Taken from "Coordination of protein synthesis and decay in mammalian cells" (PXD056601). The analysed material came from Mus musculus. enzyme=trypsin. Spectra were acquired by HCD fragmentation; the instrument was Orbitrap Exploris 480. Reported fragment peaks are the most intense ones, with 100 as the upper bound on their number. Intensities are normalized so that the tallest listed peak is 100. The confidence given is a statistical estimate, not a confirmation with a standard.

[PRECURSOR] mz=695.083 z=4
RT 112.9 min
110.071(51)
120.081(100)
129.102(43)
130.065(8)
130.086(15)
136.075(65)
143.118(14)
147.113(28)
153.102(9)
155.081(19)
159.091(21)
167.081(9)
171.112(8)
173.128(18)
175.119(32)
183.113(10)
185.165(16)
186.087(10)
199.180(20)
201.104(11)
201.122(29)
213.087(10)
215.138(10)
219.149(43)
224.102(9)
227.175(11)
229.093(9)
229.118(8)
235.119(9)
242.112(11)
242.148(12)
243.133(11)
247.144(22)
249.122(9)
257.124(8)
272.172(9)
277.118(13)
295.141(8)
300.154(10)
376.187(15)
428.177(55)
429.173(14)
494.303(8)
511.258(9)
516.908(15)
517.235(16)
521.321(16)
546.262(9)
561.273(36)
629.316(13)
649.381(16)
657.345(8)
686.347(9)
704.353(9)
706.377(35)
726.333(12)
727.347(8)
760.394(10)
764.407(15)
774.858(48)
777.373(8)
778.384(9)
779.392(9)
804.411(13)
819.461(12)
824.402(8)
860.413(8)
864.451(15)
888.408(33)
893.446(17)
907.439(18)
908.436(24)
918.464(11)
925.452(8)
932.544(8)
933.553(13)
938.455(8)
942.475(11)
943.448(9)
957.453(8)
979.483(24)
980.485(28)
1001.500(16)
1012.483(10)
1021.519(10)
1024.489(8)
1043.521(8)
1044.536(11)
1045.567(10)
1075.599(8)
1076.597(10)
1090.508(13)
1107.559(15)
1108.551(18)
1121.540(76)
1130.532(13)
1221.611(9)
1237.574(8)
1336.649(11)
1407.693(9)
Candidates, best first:
#1 DDTKEWLIEVPGSADPMEDQFAKR, 99%
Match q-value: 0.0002; Protein: Ribosome biogenesis regulatory protein homolog (Rrs1, Q9CYH6); Protein positions: 151-174; Precursor neutral mass: 2776.303 Da; Stretches of unproven order: D1-L7, G12-D15, F21-K23
Interpreted peaks:
- 120.081: immonium F
- 159.091: immonium W
- 175.119: y1
- 224.102: internal PGS-H2O
- 242.112: internal PGS
- 428.177: internal PGSAD
- 516.908: y14 3+
- 521.321: y4
- 561.273: y9 2+
- 649.381: y5
- 726.333: y13 2+
- 727.347: b13-NH3 2+
- 764.407: y6
- 774.858: y14 2+
- 824.402: y15 2+
- 860.413: a7
- 888.408: b7
- 893.446: y7
- 1001.500: b8
- 1024.489: y8
- 1121.540: y9
- 1130.532: b9
Looks chimeric with: ANALHATNNLQIIPDFSLK [z=3] - y1 147.113, b2 186.087, b3 257.124, y6 706.377, y7 819.461, b9 907.439, y8 932.544